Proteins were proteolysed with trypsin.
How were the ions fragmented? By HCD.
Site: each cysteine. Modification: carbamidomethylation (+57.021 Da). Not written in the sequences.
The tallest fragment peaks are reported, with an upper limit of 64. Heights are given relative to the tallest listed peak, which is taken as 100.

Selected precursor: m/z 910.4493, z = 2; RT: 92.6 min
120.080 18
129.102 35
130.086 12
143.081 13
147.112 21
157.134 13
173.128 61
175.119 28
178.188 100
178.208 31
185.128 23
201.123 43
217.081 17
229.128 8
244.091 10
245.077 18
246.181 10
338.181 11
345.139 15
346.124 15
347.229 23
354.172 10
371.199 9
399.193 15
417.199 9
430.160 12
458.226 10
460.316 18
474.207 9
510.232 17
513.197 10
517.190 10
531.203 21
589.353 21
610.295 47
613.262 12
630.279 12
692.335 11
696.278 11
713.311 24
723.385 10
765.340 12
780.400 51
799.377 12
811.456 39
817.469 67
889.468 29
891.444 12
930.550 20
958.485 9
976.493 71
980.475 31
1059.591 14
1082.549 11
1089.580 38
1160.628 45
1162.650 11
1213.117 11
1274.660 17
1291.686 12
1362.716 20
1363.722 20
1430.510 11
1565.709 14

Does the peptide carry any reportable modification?
No, nothing to report.

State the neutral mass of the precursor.
1818.884 Da, the result of (m/z minus 1.00728) times 2.

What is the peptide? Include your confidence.
SLTDENALSGNEELTVK [almost certain]

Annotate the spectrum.
y1: 147.112
y2: 246.181
y3: 347.229
y4: 460.316
y5: 589.353
y8: 889.468
y9: 976.493
y10: 1089.580
y11: 1160.628
y12: 1274.660
b2: 201.123
b4: 417.199
y1-H2O: 129.102
y1-NH3: 130.086
y9-H2O: 958.485
b4-H2O: 399.193
b7-H2O: 713.311
a2: 173.128
internal TDE: 346.124
internal DENA: 430.160

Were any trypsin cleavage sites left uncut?
No.

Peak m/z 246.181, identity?
For m/z 246.181, the assignment is y2: the last 2 residues (VK), charge 1+.